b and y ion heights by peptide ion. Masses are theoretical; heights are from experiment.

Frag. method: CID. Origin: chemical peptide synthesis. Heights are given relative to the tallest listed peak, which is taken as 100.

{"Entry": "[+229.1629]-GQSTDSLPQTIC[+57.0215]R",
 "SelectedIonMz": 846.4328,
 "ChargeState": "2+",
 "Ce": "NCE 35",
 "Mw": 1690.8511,
 "mz_array": [287.192, 335.150, 387.700, 415.250, 448.234, 502.282, 549.281, 603.330, 677.340, 718.357, 774.393, 805.389, 887.477, 918.473, 974.509, 1015.526, 1089.536, 1143.584, 1190.583, 1244.632, 1277.615, 1357.716, 1405.674, 1517.747],
 "intensity_array": [4, 3, 2, 6, 3, 5, 4, 4, 1, 100, 41, 17, 7, 47, 84, 2, 4, 5, 6, 5, 8, 4, 2, 4],
 "annotation": ["b1", "y2", "y6++", "b2", "y3", "b3", "y4", "b4", "y5", "b5", "y6", "b6", "y7", "b7", "y8", "b8", "y9", "b9", "y10", "b10", "y11", "b11", "y12", "b12"]}

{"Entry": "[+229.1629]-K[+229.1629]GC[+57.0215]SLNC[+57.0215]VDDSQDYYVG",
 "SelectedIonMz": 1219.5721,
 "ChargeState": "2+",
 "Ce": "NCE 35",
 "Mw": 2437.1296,
 "mz_array": [587.428, 644.450, 689.373, 746.886, 804.480, 847.916, 891.512, 911.945, 969.458, 1004.596, 1050.990, 1118.639, 1132.522, 1182.056, 1278.670, 1377.738, 1492.765, 1607.792, 1694.824],
 "intensity_array": [4, 2, 4, 32, 48, 3, 2, 11, 100, 5, 57, 26, 76, 27, 2, 6, 11, 12, 1],
 "annotation": ["b1", "b2", "b8++", "b9++", "b3", "b11++", "b4", "b12++", "b13++", "b5", "b14++", "b6", "b15++", "b16++", "b7", "b8", "b9", "b10", "b11"]}

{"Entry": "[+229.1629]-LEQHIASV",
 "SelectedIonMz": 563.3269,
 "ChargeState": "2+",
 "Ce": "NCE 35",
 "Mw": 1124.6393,
 "mz_array": [205.118, 276.155, 369.211, 389.239, 425.753, 461.271, 472.297, 504.787, 526.298, 600.355, 654.357, 737.414, 850.498],
 "intensity_array": [2, 1, 40, 2, 71, 100, 6, 46, 2, 7, 1, 19, 6],
 "annotation": ["y2", "y3", "b4++", "y4", "b5++", "b6++", "b2", "b7++", "y5", "b3", "y6", "b4", "b5"]}

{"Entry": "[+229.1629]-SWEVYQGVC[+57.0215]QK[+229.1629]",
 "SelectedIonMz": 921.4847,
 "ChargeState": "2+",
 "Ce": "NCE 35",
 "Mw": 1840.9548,
 "mz_array": [317.202, 376.276, 474.760, 503.282, 504.334, 605.826, 632.324, 664.365, 670.348, 731.393, 763.433, 820.455, 894.456, 948.513, 1022.514, 1079.536, 1111.577, 1178.604, 1210.645, 1338.635, 1339.688, 1466.694, 1525.767],
 "intensity_array": [8, 19, 5, 13, 8, 3, 41, 24, 3, 38, 8, 43, 100, 14, 29, 13, 43, 13, 27, 5, 11, 5, 10],
 "annotation": ["b1", "y1", "y6++", "b2", "y2", "y8++", "b3", "y3", "y9++", "b4", "y4", "y5", "b5", "y6", "b6", "b7", "y7", "b8", "y8", "b9", "y9", "b10", "y10"]}

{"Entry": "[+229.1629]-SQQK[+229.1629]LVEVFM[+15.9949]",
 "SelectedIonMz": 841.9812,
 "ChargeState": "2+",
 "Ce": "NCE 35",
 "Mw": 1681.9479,
 "mz_array": [313.122, 317.202, 412.190, 445.261, 522.334, 541.233, 571.869, 573.319, 636.390, 685.924, 753.385, 759.458, 930.577, 1043.661, 1110.643, 1142.730, 1271.772, 1370.841, 1517.909],
 "intensity_array": [5, 1, 1, 2, 18, 1, 36, 4, 82, 100, 3, 65, 4, 6, 1, 12, 8, 8, 1],
 "annotation": ["y2", "b1", "y3", "b2", "b5++", "y4", "b6++", "b3", "b7++", "b8++", "y6", "b9++", "b4", "b5", "y7", "b6", "b7", "b8", "b9"]}

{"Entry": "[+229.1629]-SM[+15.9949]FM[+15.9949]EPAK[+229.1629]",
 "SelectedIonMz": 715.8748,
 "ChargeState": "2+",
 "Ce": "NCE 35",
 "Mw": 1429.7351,
 "mz_array": [317.202, 376.276, 447.313, 464.238, 544.366, 611.306, 673.408, 758.341, 820.444, 887.384, 967.512, 1055.474, 1114.547],
 "intensity_array": [11, 27, 2, 6, 100, 9, 16, 7, 9, 50, 11, 9, 3],
 "annotation": ["b1", "y1", "y2", "b2", "y3", "b3", "y4", "b4", "y5", "b5", "y6", "b7", "y7"]}

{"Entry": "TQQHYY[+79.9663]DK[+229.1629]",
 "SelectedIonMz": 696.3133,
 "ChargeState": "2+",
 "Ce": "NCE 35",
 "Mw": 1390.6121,
 "mz_array": [230.114, 248.119, 358.172, 376.276, 449.201, 451.166, 491.303, 495.231, 508.679, 517.731, 581.760, 645.789, 658.294, 734.332, 897.396, 901.324, 1016.351, 1034.455, 1162.513],
 "intensity_array": [14, 3, 8, 71, 8, 6, 22, 24, 3, 83, 5, 2, 36, 68, 100, 12, 52, 50, 1],
 "annotation": ["b2", "b4++", "b3", "y1", "y4++", "b6++", "y2", "b4", "b7++", "y5++", "y6++", "y7++", "b5", "y3", "y4", "b6", "b7", "y5", "y6"]}

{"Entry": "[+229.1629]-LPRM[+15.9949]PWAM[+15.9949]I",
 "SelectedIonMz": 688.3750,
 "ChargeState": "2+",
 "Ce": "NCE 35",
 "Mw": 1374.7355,
 "mz_array": [343.254, 468.725, 622.828, 633.307, 1033.496],
 "intensity_array": [100, 33, 100, 67, 100],
 "annotation": ["b1", "y7++", "b8++", "y5", "y8"]}

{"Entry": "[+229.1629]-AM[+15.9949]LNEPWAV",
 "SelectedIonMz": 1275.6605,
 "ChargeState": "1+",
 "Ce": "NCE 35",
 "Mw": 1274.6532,
 "mz_array": [448.243, 472.255, 561.327, 675.370, 804.412, 901.465, 975.460, 1087.544, 1158.582],
 "intensity_array": [4, 3, 5, 13, 100, 4, 2, 37, 72],
 "annotation": ["b2", "y4", "b3", "b4", "b5", "b6", "y8", "b7", "b8"]}

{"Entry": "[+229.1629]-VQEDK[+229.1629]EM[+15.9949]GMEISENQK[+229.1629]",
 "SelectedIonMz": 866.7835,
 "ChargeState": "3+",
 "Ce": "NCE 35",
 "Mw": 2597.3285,
 "mz_array": [329.239, 376.276, 504.334, 594.337, 618.377, 701.367, 747.420, 826.407, 834.452, 882.949, 947.536, 949.492, 990.987, 1076.578, 1135.556],
 "intensity_array": [8, 15, 8, 23, 15, 46, 15, 31, 100, 15, 15, 38, 8, 8, 8],
 "annotation": ["b1", "y1", "y2", "b6++", "y3", "b4", "y4", "b10++", "y5", "b11++", "y6", "y12++", "b13++", "y7", "y15++"]}

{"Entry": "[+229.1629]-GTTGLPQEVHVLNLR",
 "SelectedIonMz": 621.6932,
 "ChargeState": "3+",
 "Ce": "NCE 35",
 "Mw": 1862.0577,
 "mz_array": [288.203, 376.232, 402.246, 425.767, 489.287, 490.288, 515.330, 546.308, 554.317, 602.844, 614.398, 625.341, 659.393, 674.875, 731.417, 751.457, 788.438, 844.980, 850.526, 884.504, 979.568, 1013.547, 1107.627, 1112.615, 1204.680],
 "intensity_array": [2, 21, 7, 10, 2, 3, 37, 21, 1, 57, 26, 12, 100, 21, 7, 54, 7, 6, 16, 5, 11, 13, 2, 14, 3],
 "annotation": ["y2", "y6++", "y3", "y7++", "b3", "y8++", "y4", "b4", "y9++", "y10++", "y5", "b10++", "b5", "b11++", "b12++", "y6", "b13++", "b14++", "y7", "b7", "y8", "b8", "y9", "b9", "y10"]}